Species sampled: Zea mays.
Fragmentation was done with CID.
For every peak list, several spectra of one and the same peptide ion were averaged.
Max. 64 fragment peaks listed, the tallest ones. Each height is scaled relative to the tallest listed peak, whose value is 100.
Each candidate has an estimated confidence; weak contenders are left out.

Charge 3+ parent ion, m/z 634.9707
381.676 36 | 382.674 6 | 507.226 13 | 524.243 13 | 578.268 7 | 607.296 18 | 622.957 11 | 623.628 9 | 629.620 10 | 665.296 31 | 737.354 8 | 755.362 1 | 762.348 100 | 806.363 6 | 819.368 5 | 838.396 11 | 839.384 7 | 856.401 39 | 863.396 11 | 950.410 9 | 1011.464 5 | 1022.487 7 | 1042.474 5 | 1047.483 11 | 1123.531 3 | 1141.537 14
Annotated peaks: 381.68 = y8^2+, 507.23 = y5, 524.24 = y11^2+, 578.27 = y6, 665.30 = y7, 737.35 = b8-H2O, 755.36 = b8, 762.35 = y8, 838.40 = b9-H2O, 839.38 = b9-NH3, 856.40 = b9, 863.40 = y9, 950.41 = y10, 1022.49 = b11-H2O, 1047.48 = y11, 1123.53 = b12-H2O, 1141.54 = b12
Proposed peptides:
1) EKPAGQGSTPSTPSAGSGMR | 0.90
Mods: none; Elemental formula: C76H127N25O30S; Share of listed intensity explained: 81%; Backbone bonds with an ion: 8 of 19